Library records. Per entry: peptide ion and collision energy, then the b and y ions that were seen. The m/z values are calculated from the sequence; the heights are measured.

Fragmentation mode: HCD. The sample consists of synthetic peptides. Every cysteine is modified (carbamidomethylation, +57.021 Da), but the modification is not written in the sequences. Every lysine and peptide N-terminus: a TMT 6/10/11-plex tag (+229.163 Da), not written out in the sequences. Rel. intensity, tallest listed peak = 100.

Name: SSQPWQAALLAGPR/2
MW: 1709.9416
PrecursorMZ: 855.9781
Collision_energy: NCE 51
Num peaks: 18
175.12 25 y1
272.17 9 y2
317.20 60 b1
329.19 11 y3
400.23 10 y4
404.23 50 b2
513.31 5 y5
532.29 100 b3
626.40 3 y6
629.35 5 b4
697.44 3 y7
768.47 3 y8
815.42 11 b5
896.53 2 y9
943.48 6 b6
1014.52 3 b7
1082.61 1 y10
1179.66 2 y11

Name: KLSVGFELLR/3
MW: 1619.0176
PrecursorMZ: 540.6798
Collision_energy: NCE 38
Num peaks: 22
175.12 63 y1
288.20 4 y2
294.22 20 b1^2
350.76 13 b2^2
394.28 33 b3^2
401.29 19 y3
443.81 10 b4^2
472.32 26 b5^2
530.33 4 y4
545.85 31 b6^2
587.43 3 b1
610.38 100 b7^2
666.92 31 b8^2
677.40 4 y5
700.51 1 b2
723.46 8 b9^2
734.42 20 y6
787.54 1 b3
833.49 7 y7
920.52 10 y8
1033.60 8 y9
1219.75 2 b7

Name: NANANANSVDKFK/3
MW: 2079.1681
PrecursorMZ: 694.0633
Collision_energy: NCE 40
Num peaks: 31
344.21 87 b1
376.28 70 y1
415.25 48 b2
440.80 100 y3^2
498.32 10 y4^2
523.34 53 y2
529.29 75 b3
547.85 8 y5^2
591.37 13 y6^2
600.33 49 b4
648.39 10 y7^2
683.91 9 y8^2
714.37 56 b5
740.93 9 y9^2
776.45 10 y10^2
779.42 10 b11^2
785.41 28 b6
833.47 7 y11^2
852.96 3 b12^2
868.99 6 y12^2
880.60 28 y3
899.45 26 b7
986.49 14 b8
995.63 26 y4
1085.55 7 b9
1094.70 7 y5
1181.73 9 y6
1200.58 35 b10
1295.77 10 y7
1366.81 5 y8
1480.85 5 y9

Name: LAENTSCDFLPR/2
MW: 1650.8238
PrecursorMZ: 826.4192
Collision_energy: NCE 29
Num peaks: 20
175.12 11 y1
272.17 22 y2
343.25 37 b1
385.26 7 y3
414.29 23 b2
532.32 100 y4
543.33 25 b3
647.35 3 y5
657.38 11 b4
758.42 8 b5
845.46 2 b6
894.41 8 y7
995.46 4 y8
1005.49 4 b7
1109.50 21 y9
1120.51 85 b8
1238.55 17 y10
1267.58 16 b9
1309.58 41 y11
1380.67 25 b10

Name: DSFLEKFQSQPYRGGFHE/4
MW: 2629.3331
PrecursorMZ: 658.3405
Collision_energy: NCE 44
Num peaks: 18
148.06 25 y1
285.12 53 y2
345.20 73 b1
432.23 60 b2
546.23 10 y5
579.30 100 b3
589.84 79 b6^2
663.38 31 b7^2
692.38 43 b4
695.71 3 b13^3
714.72 3 b14^3
727.41 20 b8^2
733.72 9 b15^3
770.92 10 b9^2
821.42 39 b5
834.95 14 b10^2
962.45 27 y8
1177.54 7 y10

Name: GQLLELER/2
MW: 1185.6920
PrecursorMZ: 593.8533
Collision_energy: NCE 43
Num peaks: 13
175.12 100 y1
287.19 16 b1
304.16 7 y2
415.25 62 b2
417.25 32 y3
528.33 78 b3
546.29 7 y4
641.42 44 b4
659.37 9 y5
770.46 71 b5
772.46 8 y6
883.55 11 b6
900.51 3 y7

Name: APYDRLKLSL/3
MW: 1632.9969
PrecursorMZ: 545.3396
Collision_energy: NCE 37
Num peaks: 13
132.10 9 y1
219.13 19 y2
301.21 73 b1
398.26 5 b2
416.73 19 b5^2
479.83 100 y6^2
537.35 5 y7^2
561.32 24 b3
667.41 74 y9^2
676.35 50 b4
689.48 20 y4
802.56 15 y5
1302.79 2 b7

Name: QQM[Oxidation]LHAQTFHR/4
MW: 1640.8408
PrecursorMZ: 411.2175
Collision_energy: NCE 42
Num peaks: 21
120.08 82 Imm-F
156.59 14 y2^2
175.12 100 y1
230.13 5 y3^2
299.49 2 y7^3
312.18 75 y2
358.23 64 b1
380.20 1 y6^2
442.24 14 b5^2
448.73 9 y7^2
459.25 28 y3
477.76 5 b6^2
486.29 54 b2
505.27 1 y8^2
541.78 2 b7^2
560.29 18 y4
633.32 13 b3
688.35 11 y5
746.41 10 b4
759.39 21 y6
896.45 2 y7

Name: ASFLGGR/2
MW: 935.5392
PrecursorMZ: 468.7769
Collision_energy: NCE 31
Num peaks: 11
175.12 71 y1
289.16 14 y3
301.21 26 b1
388.24 26 b2
402.25 5 y4
535.31 100 b3
549.31 13 y5
636.35 57 y6
648.39 95 b4
705.41 66 b5
762.43 59 b6

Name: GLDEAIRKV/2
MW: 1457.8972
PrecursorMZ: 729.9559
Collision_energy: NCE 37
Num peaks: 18
287.19 26 b1
400.28 25 b2
408.29 15 y5^2
472.81 83 y6^2
475.34 25 y2
492.79 9 b7^2
515.30 100 b3
530.32 11 y7^2
631.45 8 y3
644.35 39 b4
671.42 45 b8^2
715.38 18 b5
744.53 4 y4
828.47 16 b6
944.61 46 y6
984.57 9 b7
1059.64 10 y7
1172.72 4 y8

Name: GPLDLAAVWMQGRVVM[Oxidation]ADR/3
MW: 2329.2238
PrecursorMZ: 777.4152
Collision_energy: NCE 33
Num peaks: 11
175.12 100 y1
287.19 18 b1
612.36 64 b4
725.44 18 b5
796.48 18 b6
812.95 9 b13^2
859.95 18 y15^2
867.51 45 b7
912.01 18 b15^2
966.58 45 b8
1078.56 36 b18^2

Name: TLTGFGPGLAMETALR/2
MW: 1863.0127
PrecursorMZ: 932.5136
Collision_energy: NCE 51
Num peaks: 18
175.12 86 y1
288.20 9 y2
331.22 100 b1
359.24 4 y3
444.30 34 b2
460.29 17 y4
545.35 28 b3
589.33 3 y5
602.37 42 b4
720.37 3 y6
749.44 24 b5
791.41 4 y7
806.46 52 b6
903.51 2 b7
904.49 2 y8
960.54 23 b8
1058.57 2 y10
1073.62 2 b9